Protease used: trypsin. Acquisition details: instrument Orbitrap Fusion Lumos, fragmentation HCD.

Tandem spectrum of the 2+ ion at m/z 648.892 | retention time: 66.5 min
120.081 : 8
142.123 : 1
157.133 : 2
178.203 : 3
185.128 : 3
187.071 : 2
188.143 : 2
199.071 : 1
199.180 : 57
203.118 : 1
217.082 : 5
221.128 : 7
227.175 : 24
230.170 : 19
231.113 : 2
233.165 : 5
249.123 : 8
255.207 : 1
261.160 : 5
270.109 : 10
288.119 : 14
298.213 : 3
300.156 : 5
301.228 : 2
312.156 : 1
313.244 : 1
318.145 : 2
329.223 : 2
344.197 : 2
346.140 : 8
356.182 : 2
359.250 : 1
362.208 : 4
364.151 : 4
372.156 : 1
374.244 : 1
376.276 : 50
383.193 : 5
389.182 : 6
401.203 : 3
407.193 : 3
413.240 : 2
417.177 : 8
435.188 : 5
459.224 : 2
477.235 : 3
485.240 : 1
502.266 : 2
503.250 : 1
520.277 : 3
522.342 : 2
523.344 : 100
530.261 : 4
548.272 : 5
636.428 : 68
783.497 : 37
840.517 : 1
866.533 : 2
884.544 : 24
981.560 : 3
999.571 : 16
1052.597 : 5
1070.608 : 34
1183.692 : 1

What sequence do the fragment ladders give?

The precursor is at m/z 648.892, its charge is 2+, and its neutral mass is 1295.769 Da.

y series, read from the C-terminus, beginning at water plus a proton (19.018):
y1 376.276: +357.258 = K(+229.16)
y2 523.344: +147.068 = F
y3 636.428: +113.084 = L/I
y4 783.497: +147.069 = F
y5 884.544: +101.047 = T
y6 999.571: +115.027 = D
y7 1070.608: +71.037 = A
y8 1183.692: +113.084 = L/I
From the end of the y ladder to the whole peptide (MH+): 113.08 = L/I

b ions read from the N-terminal end; the starting point is a proton (1.007):
b2 227.175: +226.168 = a gap consistent with L/I + L/I
b3 298.213: +71.038 = A
b4 413.240: +115.027 = D

The match is the peptide IIADTFLFK(+229.16). Its calculated mass is 1295.769 Da. These steps cannot tell L from I.

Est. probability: 99%
Annotation:
ion	m/z
y_2	523.344
y_3	636.428
a_2	199.180
y_1	376.276
y_4	783.497
y_7	1070.608
b_2	227.175
y_5	884.544
cleaved tag	230.170
y_6	999.571
internal-ADT	288.119
internal-ADT-18	270.109
internal-DTF-18	346.140
immonium F	120.081
internal-TF	249.123
internal-TF-28	221.128
internal-IAD	300.156
y_7-18	1052.597
internal-DT	217.082
internal-FL-28	233.165
internal-ADTF	435.188
internal-FL	261.160
internal-TFL	362.208
internal-DTF	364.151
internal-IADT	401.203
internal-IA	185.128
b_3	298.213
internal-DTFL	477.235
y_6-18	981.560
b_4	413.240
internal-AD	187.071
internal-TFL-18	344.197
internal-TF-18	231.113
y_5-18	866.533
internal-IA-28	157.133
y_8	1183.692
y_1-17	359.250
internal-DT-18	199.071